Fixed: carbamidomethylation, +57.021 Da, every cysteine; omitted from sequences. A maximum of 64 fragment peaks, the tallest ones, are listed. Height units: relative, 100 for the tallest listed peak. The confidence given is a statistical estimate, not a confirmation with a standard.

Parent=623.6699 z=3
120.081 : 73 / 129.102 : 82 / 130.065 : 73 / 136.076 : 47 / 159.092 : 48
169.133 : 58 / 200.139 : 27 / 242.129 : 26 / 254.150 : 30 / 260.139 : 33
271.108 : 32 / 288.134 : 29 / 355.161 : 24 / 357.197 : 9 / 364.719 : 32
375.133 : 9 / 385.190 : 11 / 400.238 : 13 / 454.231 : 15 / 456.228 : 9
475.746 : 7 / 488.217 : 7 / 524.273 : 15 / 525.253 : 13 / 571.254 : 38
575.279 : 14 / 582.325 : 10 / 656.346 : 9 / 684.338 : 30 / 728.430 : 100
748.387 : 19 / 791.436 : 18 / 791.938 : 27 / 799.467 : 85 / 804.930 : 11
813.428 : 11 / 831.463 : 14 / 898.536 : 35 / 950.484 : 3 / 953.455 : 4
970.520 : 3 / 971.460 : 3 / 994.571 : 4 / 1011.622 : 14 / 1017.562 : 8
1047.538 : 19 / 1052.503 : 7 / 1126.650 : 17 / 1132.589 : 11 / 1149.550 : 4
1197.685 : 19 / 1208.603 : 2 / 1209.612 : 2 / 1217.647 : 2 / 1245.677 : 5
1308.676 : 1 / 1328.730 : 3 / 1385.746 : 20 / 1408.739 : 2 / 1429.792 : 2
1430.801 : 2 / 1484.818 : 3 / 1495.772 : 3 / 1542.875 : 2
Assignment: WTPVGMADLVAPEQVKK [99%]
Modified residues: none
Calculated mass: 1867.9866 Da
Precursor error: +0.7 ppm
Share of listed intensity explained: 57%
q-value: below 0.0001
From protein: Cyclin-G-associated kinase (GAK, O14976)
Stretches of unproven order: W1-T2, P12-K17
Explained peaks: 129.102 -> y1-H2O, 159.092 -> imm(W), 254.150 -> int PVG, 260.139 -> a2, 288.134 -> b2, 355.161 -> int PEQ, 364.719 -> y6++, 375.133 -> int GMAD, 385.190 -> b3, 400.238 -> y7++, 454.231 -> int PEQV, 456.228 -> int PVGMA, 571.254 -> int PVGMAD, 582.325 -> int PEQVK, 656.346 -> y12-NH3++, 728.430 -> y6, 791.436 -> y15++, 791.938 -> y15++ isotope, 799.467 -> y7, 898.536 -> y8, 953.455 -> b9-H2O, 971.460 -> b9, 1011.622 -> y9, 1126.650 -> y10, 1197.685 -> y11, 1328.730 -> y12, 1385.746 -> y13, 1484.818 -> y14

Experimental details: Material from Homo sapiens was analysed. The protease used was trypsin. Fragmentation method: HCD.